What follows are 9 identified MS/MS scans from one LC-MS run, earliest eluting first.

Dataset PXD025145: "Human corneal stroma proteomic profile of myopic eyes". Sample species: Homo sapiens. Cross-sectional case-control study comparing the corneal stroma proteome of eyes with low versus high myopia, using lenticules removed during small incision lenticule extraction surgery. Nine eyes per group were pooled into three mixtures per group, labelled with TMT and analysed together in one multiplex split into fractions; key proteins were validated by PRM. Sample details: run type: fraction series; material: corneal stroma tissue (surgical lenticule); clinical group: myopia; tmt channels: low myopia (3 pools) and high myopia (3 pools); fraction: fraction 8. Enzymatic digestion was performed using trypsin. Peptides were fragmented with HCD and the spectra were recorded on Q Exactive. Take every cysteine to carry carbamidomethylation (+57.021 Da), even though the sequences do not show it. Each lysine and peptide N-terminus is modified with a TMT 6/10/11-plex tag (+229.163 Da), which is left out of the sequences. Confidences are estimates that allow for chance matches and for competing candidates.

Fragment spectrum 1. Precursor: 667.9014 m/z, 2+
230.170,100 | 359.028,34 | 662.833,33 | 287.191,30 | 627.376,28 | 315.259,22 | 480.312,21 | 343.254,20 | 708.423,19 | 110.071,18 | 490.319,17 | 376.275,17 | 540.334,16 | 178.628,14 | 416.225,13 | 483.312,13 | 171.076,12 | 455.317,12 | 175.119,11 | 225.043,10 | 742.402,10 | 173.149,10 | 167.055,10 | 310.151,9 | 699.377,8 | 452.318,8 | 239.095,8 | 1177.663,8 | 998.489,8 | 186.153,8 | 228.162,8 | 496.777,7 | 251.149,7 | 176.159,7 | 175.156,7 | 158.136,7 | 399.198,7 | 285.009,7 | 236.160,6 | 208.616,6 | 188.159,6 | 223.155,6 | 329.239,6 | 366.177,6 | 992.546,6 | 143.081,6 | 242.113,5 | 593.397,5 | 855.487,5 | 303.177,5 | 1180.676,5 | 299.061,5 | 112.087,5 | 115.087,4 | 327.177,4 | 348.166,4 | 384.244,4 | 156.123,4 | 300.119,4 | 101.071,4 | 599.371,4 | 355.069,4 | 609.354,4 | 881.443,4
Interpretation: LHLDHNK (prob. 98%)
Chemical formula: C54[13C]8H101N15[15N]2O15
Stretches of unproven order: none
Annotated peaks: 230.170 [whole tag]; 627.376 [y3]; 315.259 [a1]; 480.312 [b2]; 343.254 [b1]; 708.423 [b4]; 110.071 [immonium H]; 490.319 [y2]; 376.275 [y1]; 742.402 [y4]; 452.318 [a2]; 496.777 [y6 2+]; 366.177 [internal HLD]; 992.546 [y6]; 593.397 [b3]; 855.487 [y5]

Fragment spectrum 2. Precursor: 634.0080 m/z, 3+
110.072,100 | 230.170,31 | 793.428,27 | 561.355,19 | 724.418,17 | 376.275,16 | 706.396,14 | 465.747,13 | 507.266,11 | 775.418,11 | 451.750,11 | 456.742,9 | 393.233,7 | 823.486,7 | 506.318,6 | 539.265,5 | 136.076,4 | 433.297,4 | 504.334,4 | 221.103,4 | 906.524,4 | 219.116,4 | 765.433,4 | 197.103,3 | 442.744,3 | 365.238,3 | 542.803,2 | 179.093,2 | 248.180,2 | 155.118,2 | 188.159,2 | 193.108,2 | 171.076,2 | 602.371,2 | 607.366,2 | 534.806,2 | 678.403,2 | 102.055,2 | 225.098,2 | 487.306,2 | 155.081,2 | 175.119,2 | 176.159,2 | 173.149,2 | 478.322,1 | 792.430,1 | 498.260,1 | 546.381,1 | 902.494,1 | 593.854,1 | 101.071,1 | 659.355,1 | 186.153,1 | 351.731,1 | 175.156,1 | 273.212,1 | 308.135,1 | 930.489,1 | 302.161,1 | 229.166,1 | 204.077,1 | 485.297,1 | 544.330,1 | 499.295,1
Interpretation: YIEASHM[+15.9949]VYGQK (prob. 99%)
Chemical formula: C80[13C]8H136N18[15N]2O24S
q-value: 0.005
Stretches of unproven order: E3-A4
Annotated peaks: 110.072 [immonium H]; 230.170 [whole tag]; 793.428 [b5]; 561.355 [y3]; 724.418 [y4]; 376.275 [y1]; 706.396 [b4]; 465.747 [b6 2+]; 775.418 [b5-H2O]; 456.742 [b6-H2O 2+]; 393.233 [b1]; 823.486 [y5]; 506.318 [b2]; 539.265 [b7 2+]; 136.076 [immonium Y]; 504.334 [y2]; 906.524 [y6-CH4SO]; 765.433 [a5]; 197.103 [internal SH-CO]; 365.238 [a1]; 607.366 [a3]; 678.403 [a4]; 102.055 [immonium E]; 225.098 [internal SH]; 487.306 [y2-NH3]; 478.322 [a2]; 902.494 [a6]; 101.071 [immonium Q]; 930.489 [b6]; 544.330 [y3-NH3]

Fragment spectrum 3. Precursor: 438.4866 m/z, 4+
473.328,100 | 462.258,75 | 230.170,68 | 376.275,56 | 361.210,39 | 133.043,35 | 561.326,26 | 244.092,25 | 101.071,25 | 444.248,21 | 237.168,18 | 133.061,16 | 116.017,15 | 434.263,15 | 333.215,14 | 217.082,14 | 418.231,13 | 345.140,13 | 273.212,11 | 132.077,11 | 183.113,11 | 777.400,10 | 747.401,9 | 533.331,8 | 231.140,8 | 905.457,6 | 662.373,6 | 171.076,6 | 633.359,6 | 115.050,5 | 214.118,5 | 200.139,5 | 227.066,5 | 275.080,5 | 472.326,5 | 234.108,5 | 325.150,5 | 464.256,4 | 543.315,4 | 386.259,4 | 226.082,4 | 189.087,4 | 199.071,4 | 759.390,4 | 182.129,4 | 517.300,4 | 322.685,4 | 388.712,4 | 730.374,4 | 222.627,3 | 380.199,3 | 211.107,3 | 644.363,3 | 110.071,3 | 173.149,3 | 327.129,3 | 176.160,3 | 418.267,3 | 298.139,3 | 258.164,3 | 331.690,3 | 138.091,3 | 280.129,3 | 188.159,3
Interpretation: MTVTDQVNCPK (prob. 99%)
Chemical formula: C68[13C]8H129N17[15N]2O23S2
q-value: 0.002
Stretches of unproven order: none
Annotated peaks: 473.328 [y2]; 462.258 [b2]; 230.170 [whole tag]; 376.275 [y1]; 361.210 [b1]; 133.043 [immonium C(cam)]; 561.326 [b3]; 244.092 [internal DQ]; 101.071 [immonium Q]; 444.248 [b2-H2O]; 237.168 [y2 2+]; 434.263 [a2]; 333.215 [a1]; 217.082 [internal TD]; 345.140 [internal TDQ]; 777.400 [b5]; 747.401 [y4]; 533.331 [a3]; 905.457 [b6]; 662.373 [b4]; 633.359 [y3]; 214.118 [internal VN]; 275.080 [internal NC]; 543.315 [b3-H2O]; 189.087 [internal TD-CO]; 199.071 [internal TD-H2O]; 759.390 [b5-H2O]; 730.374 [y4-NH3]; 644.363 [b4-H2O]; 327.129 [internal TDQ-H2O]

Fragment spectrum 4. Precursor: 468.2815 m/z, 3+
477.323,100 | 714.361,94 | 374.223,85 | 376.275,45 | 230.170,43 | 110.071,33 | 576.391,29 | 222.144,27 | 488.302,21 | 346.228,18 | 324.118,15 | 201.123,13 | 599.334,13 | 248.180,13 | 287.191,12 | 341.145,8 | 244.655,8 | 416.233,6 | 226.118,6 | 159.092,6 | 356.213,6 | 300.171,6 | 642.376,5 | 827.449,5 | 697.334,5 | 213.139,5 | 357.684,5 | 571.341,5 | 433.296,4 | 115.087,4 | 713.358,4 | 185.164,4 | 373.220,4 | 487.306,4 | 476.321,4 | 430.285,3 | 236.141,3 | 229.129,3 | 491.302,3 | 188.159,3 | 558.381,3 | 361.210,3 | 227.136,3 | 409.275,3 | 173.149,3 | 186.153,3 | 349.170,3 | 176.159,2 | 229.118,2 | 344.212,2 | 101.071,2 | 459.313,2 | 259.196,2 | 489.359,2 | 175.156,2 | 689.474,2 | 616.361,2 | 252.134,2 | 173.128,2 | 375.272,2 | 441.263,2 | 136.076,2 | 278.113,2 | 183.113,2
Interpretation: GSPQDLVTK (prob. 99%)
Chemical formula: C56[13C]8H109N13[15N]2O19
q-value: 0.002
Stretches of unproven order: P3-Q4
Annotated peaks: 477.323 [y2]; 714.361 [b5]; 374.223 [b2]; 376.275 [y1]; 230.170 [whole tag]; 576.391 [y3]; 346.228 [a2]; 201.123 [internal VT]; 599.334 [b4]; 287.191 [b1]; 341.145 [internal PQD]; 226.118 [internal PQ]; 356.213 [b2-H2O]; 827.449 [b6]; 697.334 [b5-NH3]; 571.341 [a4]; 558.381 [y3-H2O]; 229.118 [internal DL]; 101.071 [immonium Q]; 459.313 [y2-H2O]; 259.196 [a1]; 689.474 [y4]; 173.128 [internal VT-CO]; 183.113 [internal VT-H2O]

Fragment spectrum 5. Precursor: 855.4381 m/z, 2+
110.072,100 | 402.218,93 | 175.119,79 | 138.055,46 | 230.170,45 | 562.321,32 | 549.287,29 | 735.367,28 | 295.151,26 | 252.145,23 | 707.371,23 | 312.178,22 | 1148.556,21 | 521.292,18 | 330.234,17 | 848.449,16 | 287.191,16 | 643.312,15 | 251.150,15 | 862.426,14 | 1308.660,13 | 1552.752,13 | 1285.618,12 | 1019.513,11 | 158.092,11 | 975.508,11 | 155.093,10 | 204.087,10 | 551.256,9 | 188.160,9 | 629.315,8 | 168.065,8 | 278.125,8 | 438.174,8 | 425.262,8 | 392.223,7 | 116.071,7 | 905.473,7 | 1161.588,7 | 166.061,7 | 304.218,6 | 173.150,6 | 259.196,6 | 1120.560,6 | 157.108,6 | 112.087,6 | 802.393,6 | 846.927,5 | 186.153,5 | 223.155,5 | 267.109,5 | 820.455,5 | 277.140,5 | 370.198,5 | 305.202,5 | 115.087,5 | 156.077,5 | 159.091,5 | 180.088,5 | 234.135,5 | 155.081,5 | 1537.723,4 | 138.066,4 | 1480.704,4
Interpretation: GDFWLGNEHIHR (prob. 99%)
Chemical formula: C75[13C]4H113N22[15N]O20
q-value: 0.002
Stretches of unproven order: none
Annotated peaks: 110.072 [immonium H]; 402.218 [b2]; 175.119 [y1]; 230.170 [whole tag]; 562.321 [y4]; 549.287 [b3]; 735.367 [b4]; 295.151 [y2-NH3]; 707.371 [a4]; 312.178 [y2]; 1148.556 [b8]; 521.292 [a3]; 848.449 [b5]; 287.191 [b1]; 643.312 [b9 2+]; 251.150 [internal HI]; 862.426 [y7]; 1308.660 [y10]; 1285.618 [b9]; 1019.513 [b7]; 158.092 [y1-NH3]; 975.508 [y8]; 438.174 [internal GNEH]; 425.262 [y3]; 905.473 [b6]; 1161.588 [y9]; 259.196 [a1]; 1120.560 [a8]; 157.108 [y1-H2O]; 112.087 [immonium R-NH3]; 846.927 [precursor-NH3 2+]; 223.155 [internal HI-CO]; 267.109 [internal EH]; 820.455 [a5]; 159.091 [immonium W]

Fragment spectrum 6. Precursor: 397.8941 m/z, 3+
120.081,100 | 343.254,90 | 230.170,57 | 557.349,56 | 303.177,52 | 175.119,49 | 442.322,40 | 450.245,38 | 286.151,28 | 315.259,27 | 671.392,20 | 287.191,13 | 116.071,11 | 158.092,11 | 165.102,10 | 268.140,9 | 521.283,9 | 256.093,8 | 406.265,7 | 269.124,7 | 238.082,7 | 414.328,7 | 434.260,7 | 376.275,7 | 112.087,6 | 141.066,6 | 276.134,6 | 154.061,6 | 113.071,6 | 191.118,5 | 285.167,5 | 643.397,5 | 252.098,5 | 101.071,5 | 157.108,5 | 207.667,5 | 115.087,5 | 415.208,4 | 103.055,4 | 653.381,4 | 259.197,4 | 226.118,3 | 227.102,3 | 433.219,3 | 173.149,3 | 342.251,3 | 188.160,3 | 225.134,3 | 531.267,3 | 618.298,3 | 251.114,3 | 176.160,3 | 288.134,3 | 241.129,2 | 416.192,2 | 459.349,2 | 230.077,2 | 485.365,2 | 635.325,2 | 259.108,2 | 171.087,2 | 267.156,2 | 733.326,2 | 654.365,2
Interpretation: LVDNAFQR (prob. 99%)
Chemical formula: C50[13C]4H87N14[15N]O15
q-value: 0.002
Stretches of unproven order: none
Annotated peaks: 120.081 [immonium F]; 343.254 [b1]; 230.170 [whole tag]; 557.349 [b3]; 303.177 [y2]; 175.119 [y1]; 442.322 [b2]; 450.245 [y3]; 286.151 [y2-NH3]; 315.259 [a1]; 671.392 [b4]; 158.092 [y1-NH3]; 521.283 [y4]; 414.328 [a2]; 112.087 [immonium R-NH3]; 276.134 [internal FQ]; 285.167 [y2-H2O]; 643.397 [a4]; 101.071 [immonium Q]; 157.108 [y1-H2O]; 653.381 [b4-H2O]; 433.219 [y3-NH3]; 618.298 [y5-NH3]; 230.077 [internal DN]; 635.325 [y5]; 733.326 [y6-NH3]; 654.365 [b4-NH3]

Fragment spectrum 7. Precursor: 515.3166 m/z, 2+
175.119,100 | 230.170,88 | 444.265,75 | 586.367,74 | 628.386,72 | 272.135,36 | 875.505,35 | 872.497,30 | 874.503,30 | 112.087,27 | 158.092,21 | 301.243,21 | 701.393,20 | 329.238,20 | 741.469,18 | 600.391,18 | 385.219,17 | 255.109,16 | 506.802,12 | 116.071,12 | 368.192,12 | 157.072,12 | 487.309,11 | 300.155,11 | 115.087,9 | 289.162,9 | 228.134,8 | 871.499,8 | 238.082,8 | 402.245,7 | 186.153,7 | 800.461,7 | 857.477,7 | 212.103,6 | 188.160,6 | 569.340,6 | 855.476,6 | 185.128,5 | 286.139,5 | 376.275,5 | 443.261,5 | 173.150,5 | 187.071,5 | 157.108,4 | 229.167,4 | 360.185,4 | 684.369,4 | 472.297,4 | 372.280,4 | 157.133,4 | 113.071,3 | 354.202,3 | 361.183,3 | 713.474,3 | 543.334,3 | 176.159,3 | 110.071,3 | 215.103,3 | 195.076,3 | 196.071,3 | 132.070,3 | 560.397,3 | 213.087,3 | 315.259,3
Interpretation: VDAILNR (prob. 85%); alternatively other (prob. 15%)
Chemical formula: C42[13C]4H81N12[15N]O13
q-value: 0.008
Stretches of unproven order: A3-I4
Annotated peaks: 175.119 [y1]; 230.170 [whole tag]; 444.265 [b2]; 586.367 [y5]; 628.386 [b4]; 272.135 [y2-NH3]; 112.087 [immonium R-NH3]; 158.092 [y1-NH3]; 301.243 [a1]; 701.393 [y6]; 329.238 [b1]; 741.469 [b5]; 600.391 [a4]; 385.219 [y3-NH3]; 506.802 [precursor-NH3 2+]; 487.309 [a3]; 300.155 [internal DAI]; 289.162 [y2]; 228.134 [internal LN]; 402.245 [y3]; 569.340 [y5-NH3]; 185.128 [internal AI]; 187.071 [internal DA]; 157.108 [y1-H2O]; 684.369 [y6-NH3]; 157.133 [internal AI-CO]; 713.474 [a5]

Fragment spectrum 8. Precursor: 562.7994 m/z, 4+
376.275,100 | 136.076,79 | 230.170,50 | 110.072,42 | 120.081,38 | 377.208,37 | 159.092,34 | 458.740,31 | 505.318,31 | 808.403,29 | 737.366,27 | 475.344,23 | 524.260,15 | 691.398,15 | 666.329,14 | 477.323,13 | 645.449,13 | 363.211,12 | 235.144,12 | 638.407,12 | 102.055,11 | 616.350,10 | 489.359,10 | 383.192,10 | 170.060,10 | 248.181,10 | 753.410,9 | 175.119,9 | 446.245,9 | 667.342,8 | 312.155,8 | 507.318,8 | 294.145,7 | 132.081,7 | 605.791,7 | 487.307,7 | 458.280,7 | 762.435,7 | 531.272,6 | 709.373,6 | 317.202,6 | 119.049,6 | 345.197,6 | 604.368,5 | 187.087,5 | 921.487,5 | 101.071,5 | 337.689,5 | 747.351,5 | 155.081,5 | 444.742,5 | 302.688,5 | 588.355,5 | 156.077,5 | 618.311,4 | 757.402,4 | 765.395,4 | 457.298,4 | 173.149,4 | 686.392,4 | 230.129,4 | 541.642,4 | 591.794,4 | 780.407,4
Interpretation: SELGHYMYVDSVYVK (prob. 99%)
Chemical formula: C98[13C]8H160N20[15N]2O29S
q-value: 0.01
Stretches of unproven order: L3-G4, V9-V12
Annotated peaks: 376.275 [y1]; 136.076 [immonium Y]; 230.170 [whole tag]; 110.072 [immonium H]; 377.208 [b5 2+]; 458.740 [b6 2+]; 808.403 [y11-NH3 2+]; 475.344 [y2]; 524.260 [b7 2+]; 638.407 [y3]; 102.055 [immonium E]; 616.350 [b4]; 753.410 [b5]; 446.245 [b2]; 605.791 [b8 2+]; 317.202 [b1]; 747.351 [b11-H2O 2+]; 588.355 [a4]

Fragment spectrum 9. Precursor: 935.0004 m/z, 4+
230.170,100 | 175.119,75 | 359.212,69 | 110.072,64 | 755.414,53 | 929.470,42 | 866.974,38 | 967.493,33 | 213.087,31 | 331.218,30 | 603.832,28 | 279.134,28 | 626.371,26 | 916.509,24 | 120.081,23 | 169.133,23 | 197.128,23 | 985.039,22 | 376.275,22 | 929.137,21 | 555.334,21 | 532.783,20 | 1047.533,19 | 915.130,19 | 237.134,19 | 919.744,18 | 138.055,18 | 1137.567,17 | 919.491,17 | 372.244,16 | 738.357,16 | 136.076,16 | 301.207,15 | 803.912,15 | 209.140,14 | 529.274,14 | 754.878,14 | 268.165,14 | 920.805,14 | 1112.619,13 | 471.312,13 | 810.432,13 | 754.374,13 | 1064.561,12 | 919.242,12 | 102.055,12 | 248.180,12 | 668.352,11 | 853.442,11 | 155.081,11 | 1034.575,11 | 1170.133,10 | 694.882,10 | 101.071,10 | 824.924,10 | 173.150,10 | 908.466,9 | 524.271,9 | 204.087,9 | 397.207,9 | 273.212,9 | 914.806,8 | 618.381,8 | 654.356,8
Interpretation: EPVAEPDIM[+15.9949]ATNGVVHVITNVLQPPANRPQER (prob. 90%)
Chemical formula: C159[13C]4H267N46[15N]O51S
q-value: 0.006
Stretches of unproven order: P2-V3, P6-D7, I8-N12, G13-V14, T19-Q23, P24-R28, P29-E31
Annotated peaks: 230.170 [whole tag]; 175.119 [y1]; 359.212 [b1]; 110.072 [immonium H]; 755.414 [b5]; 866.974 [y15 2+]; 967.493 [b7]; 213.087 [internal PD]; 331.218 [a1]; 626.371 [b4]; 916.509 [y16 2+]; 169.133 [internal PV-CO]; 197.128 [internal PV]; 985.039 [y17 2+]; 555.334 [b3]; 532.783 [y9 2+]; 1047.533 [y9-NH3]; 237.134 [internal VH]; 209.140 [internal VH-CO]; 529.274 [y4]; 268.165 [internal PVA]; 1112.619 [y20 2+]; 810.432 [y14 2+]; 1064.561 [y9]; 102.055 [immonium E]; 668.352 [y5-NH3]; 1034.575 [y18 2+]; 101.071 [immonium Q]; 524.271 [y9-NH3 2+]; 397.207 [internal PVAE]